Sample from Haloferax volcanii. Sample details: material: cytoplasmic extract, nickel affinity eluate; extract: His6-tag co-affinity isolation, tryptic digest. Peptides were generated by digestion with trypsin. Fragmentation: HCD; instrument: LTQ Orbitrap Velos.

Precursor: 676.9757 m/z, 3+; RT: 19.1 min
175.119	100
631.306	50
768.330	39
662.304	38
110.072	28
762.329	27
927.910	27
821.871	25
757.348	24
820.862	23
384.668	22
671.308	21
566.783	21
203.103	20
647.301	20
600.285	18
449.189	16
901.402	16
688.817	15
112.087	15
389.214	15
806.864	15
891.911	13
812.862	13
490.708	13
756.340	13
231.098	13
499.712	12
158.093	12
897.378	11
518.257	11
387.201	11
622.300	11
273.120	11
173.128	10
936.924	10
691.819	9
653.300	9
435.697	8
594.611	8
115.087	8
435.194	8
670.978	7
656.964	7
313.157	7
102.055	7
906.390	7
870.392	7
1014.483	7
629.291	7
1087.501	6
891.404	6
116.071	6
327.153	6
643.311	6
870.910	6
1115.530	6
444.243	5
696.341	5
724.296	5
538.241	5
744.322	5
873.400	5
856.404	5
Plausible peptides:
- TEREHDETLRDEEVDR (confidence 99%)
Mods: none | Monoisotopic mass: 2027.9144 Da | Mass error: -4.5 ppm | Matched intensity: 80% | Backbone bonds with an ion: 13 of 15 | Residues the ladder does not order: T1-E2, L9-R10
Fragment annotation: {"175.12": "y1", "389.21": "y3", "518.26": "y4", "647.30": "y5", "762.33": "y6", "566.78": "y9^2", "631.31": "y10^2", "688.82": "y11^2", "757.35": "y12^2", "821.87": "y13^2", "600.29": "y14^3", "231.10": "b2", "387.20": "b3", "653.30": "b5", "327.15": "b5^2", "768.33": "b6", "384.67": "b6^2", "897.38": "b7", "449.19": "b7^2", "499.71": "b8^2", "691.82": "b11^2", "756.34": "b12^2", "820.86": "b13^2", "870.39": "b14^2", "927.91": "b15^2", "158.09": "y1-NH3", "273.12": "y2-NH3", "629.29": "y5-H2O", "744.32": "y6-H2O", "901.40": "y7-NH3", "1014.48": "y8-NH3", "1115.53": "y9-NH3", "622.30": "y10-H2O^2", "812.86": "y13-H2O^2", "891.40": "y14-NH3^2", "490.71": "b8-H2O^2", "203.10": "a2", "670.98": "p-H2O^3", "671.31": "p-NH3^3", "538.24": "int. REHD", "102.06": "imm(E)", "110.07": "imm(H)", "112.09": "imm(R-NH3)"}